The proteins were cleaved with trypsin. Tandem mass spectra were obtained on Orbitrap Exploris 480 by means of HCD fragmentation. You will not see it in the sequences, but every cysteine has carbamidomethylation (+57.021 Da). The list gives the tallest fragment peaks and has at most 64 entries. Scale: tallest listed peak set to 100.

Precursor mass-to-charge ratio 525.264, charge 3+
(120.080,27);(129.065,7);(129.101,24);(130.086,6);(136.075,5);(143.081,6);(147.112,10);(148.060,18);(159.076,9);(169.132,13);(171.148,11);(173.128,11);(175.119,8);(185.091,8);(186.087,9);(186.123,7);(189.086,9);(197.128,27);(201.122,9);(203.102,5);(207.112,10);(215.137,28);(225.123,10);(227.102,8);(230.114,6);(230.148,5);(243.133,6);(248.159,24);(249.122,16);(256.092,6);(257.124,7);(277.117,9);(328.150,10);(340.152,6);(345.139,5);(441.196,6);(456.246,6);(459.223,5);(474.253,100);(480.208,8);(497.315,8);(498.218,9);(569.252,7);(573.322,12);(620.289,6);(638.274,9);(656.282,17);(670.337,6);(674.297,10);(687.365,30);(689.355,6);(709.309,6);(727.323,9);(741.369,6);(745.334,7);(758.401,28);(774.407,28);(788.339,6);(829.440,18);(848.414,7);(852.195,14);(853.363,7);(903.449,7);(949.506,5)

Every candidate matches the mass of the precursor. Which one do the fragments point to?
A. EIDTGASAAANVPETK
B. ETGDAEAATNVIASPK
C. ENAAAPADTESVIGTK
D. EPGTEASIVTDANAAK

A, that is, EIDTGASAAANVPETK. How many b and y ions does each candidate match? 10 for A, 1 for B, 2 for C and 2 for D.

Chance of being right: 99%
Annotation: 129.065 is internal GA, 129.101 is y1-H2O, 130.086 is y1-NH3, 143.081 is internal AA, 147.112 is y1, 159.076 is internal TG, 169.132 is internal VP-CO, 186.087 is internal AN, 197.128 is internal VP, 215.137 is a2, 225.123 is b2-H2O, 227.102 is internal PE, 230.114 is internal TGA, 230.148 is y2-H2O, 243.133 is b2, 248.159 is y2, 257.124 is internal AAN, 328.150 is internal PET, 340.152 is b3-H2O, 345.139 is internal DTGA, 441.196 is b4-H2O, 456.246 is y4-H2O, 474.253 is y4, 498.218 is b5-H2O, 569.252 is b6-H2O, 573.322 is y5, 656.282 is b7-H2O, 670.337 is y6-NH3, 674.297 is b7, 687.365 is y6, 727.323 is b8-H2O, 741.369 is y7-NH3, 745.334 is b8, 758.401 is y7, 829.440 is y8